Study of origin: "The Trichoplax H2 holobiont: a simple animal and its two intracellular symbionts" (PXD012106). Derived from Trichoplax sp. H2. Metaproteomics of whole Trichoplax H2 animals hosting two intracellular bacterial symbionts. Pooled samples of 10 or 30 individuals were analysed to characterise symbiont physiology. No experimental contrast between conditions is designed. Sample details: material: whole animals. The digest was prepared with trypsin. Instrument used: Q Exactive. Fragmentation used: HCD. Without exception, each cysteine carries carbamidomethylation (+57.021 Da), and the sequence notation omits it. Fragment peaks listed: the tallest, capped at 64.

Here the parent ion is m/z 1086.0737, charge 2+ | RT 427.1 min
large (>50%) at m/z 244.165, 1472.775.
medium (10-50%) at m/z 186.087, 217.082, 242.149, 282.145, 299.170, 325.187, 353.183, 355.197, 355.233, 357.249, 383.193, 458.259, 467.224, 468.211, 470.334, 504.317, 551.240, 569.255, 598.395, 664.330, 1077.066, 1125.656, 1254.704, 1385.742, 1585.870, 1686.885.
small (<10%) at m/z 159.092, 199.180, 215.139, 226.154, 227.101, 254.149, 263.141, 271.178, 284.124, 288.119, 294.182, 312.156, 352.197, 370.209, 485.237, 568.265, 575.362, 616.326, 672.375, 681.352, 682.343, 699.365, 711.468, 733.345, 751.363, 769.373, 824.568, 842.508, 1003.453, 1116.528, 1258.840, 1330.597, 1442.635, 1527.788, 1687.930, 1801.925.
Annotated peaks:
159.09 → Imm-W
186.09 → b2
215.14 → int. TL
217.08 → int. DT
226.15 → y2-H2O
242.15 → int. IQ
244.17 → y2
271.18 → a3
282.15 → b3-NH3
288.12 → int. ADT
299.17 → b3
352.20 → b4-H2O
353.18 → b4-NH3
355.23 → int. LIQ
357.25 → y3
370.21 → b4
467.22 → b5-H2O
468.21 → b5-NH3
470.33 → y4
485.24 → b5
568.27 → b6-H2O
569.26 → b6-NH3
598.40 → y5
681.35 → b7-H2O
682.34 → b7-NH3
699.37 → b7
711.47 → y6
769.37 → b8-NH3
824.57 → y7
1077.07 → precursor-H2O²⁺
1125.66 → y9
1254.70 → y10
1385.74 → y11
1442.64 → b13-H2O
1472.78 → y12
1585.87 → y13
1686.89 → y14
1801.93 → y15
Potential peptides: {"QGLADTLSMEDWLIQILPK": "very strong, 99%"}
Modified residues: none
Elemental formula: C98H159N23O30S
Theoretical neutral mass: 2170.1344 Da
Error: -0.7 ppm
Bonds covered: 15 of 18
Protein: Xaa-Pro aminopeptidase 1 (TRIADDRAFT_28167, B3S3B3)
Residues the ladder does not order: Q1-G2, D11-W12, P18-K19